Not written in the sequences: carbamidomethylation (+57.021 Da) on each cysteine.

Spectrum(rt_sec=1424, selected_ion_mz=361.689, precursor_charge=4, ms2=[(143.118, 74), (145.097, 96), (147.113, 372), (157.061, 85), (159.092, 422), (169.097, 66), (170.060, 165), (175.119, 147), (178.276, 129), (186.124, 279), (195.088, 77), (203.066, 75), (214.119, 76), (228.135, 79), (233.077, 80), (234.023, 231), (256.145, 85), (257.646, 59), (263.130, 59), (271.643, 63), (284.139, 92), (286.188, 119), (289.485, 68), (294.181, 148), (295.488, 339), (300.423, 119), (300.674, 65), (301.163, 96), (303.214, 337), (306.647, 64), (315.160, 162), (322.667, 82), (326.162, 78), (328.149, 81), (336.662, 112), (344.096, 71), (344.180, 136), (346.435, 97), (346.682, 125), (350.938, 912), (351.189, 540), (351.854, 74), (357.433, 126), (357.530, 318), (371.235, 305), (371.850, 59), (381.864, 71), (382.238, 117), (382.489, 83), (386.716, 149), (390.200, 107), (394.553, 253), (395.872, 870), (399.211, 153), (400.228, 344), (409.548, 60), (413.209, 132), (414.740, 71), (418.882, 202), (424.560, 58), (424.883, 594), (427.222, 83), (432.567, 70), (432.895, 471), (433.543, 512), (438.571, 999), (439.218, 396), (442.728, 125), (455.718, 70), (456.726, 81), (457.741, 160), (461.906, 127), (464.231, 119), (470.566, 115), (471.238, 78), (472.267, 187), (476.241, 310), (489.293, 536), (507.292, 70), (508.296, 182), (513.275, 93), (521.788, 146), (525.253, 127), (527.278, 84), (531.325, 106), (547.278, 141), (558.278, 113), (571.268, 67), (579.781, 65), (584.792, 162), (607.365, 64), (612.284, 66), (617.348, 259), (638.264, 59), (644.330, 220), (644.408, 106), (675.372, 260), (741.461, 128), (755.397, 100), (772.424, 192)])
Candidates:
#1 [Carbamyl]-SDRNRPWWRK (80%)
Observed mass: 1442.727 Da
Peak identities:
147.11,y1
159.09,imm(W)
286.19,y2-NH3
300.42,y8++++
300.67,y8++++ iso1
303.21,y2
328.15,b5-NH3++
336.66,b5++
357.43,parent-NH3++++
386.72,y5++
400.23,y8+++
438.57,y9+++
472.27,y3-NH3
489.29,y3
513.28,y7-NH3++
521.79,y7++
571.27,b8++
675.37,y4
755.40,y5-NH3
772.42,y5

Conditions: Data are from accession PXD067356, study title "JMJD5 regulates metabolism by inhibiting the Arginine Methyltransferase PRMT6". Species listed for the study: Homo sapiens and Mus musculus. Sample conditions: genotype: JMJD5 wild type. Digestion was done with trypsin. Run on Orbitrap Fusion Lumos, fragmented with HCD.